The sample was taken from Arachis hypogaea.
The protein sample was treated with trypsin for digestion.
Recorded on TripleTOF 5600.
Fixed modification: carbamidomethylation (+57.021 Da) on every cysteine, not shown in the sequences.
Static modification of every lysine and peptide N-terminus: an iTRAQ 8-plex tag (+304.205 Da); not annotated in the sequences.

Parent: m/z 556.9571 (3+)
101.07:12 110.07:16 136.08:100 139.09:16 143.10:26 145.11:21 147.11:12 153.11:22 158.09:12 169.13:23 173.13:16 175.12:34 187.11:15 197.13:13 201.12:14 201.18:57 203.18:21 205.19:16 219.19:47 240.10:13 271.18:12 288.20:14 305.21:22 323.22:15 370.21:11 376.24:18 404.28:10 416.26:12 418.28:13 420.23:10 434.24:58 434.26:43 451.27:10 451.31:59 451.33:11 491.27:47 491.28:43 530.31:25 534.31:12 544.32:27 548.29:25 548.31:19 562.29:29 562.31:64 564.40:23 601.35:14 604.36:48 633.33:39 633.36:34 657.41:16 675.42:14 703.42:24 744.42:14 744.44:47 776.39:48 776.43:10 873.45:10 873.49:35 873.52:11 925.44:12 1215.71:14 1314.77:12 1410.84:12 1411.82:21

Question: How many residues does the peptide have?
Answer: 11 residues long.

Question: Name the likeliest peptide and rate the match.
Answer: EQAYESIQQLR (prob. 99%)

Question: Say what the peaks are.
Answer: 101.07 -> imm. Q, 136.08 -> imm. Y, 158.09 -> y1-NH3+, 175.12 -> y1+, 271.18 -> y2-NH3+, 288.20 -> y2+, 370.21 -> int IQQ, 416.26 -> y3+, 434.26 -> b1+, 534.31 -> a2+, 544.32 -> y4+, 562.31 -> b2+, 633.36 -> b3+, 657.41 -> y5+, 744.44 -> y6+, 873.49 -> y7+, 925.44 -> b5+

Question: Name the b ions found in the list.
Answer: b1, b2, b3 and b5.

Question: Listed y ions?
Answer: y1, y2, y3, y4, y5, y6 and y7.